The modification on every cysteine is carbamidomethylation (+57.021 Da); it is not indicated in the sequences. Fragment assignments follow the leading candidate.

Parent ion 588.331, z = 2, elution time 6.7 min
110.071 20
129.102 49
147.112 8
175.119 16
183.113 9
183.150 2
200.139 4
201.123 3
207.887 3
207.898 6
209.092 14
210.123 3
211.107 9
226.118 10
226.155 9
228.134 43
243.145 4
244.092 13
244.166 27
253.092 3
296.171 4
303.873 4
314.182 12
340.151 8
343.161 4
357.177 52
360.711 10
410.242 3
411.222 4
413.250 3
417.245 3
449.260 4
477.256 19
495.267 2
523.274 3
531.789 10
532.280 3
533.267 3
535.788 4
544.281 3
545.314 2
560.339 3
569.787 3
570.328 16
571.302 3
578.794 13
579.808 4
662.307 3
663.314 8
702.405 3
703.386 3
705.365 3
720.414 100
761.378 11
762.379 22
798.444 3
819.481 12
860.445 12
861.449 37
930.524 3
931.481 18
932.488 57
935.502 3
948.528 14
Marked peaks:
147.112 → y1
244.166 → y2
495.267 → y4
720.414 → y6
360.711 → y6++
819.481 → y7
410.242 → y7++
948.528 → y8
531.789 → y9++
228.134 → b2
357.177 → b3
932.488 → b8
129.102 → y1-H2O
226.155 → y2-H2O
477.256 → y4-H2O
703.386 → y6-NH3
930.524 → y8-H2O
523.274 → y9-NH3++
210.123 → b2-H2O
211.107 → b2-NH3
340.151 → b3-NH3
200.139 → a2
243.145 → internal KN
244.092 → internal NE
343.161 → internal NEV
110.071 → H immonium
Proposed sequence: LNEVPKNHPK, probability 99%
Mods: none; Intensity explained: 63%; Backbone bonds with an ion: 7 of 9; Source protein: Serine/threonine-protein kinase N2 (PKN2, Q16513); Residues whose order the peaks leave open: P5-K6, N7-H8

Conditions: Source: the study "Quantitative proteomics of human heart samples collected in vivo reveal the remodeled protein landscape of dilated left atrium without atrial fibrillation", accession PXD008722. The material is from Homo sapiens. Conditions of this sample: material: right atrium biopsy; clinical group: mitral valve regurgitation; fraction: 6. Proteolysis: trypsin. These are HCD spectra acquired on Q Exactive.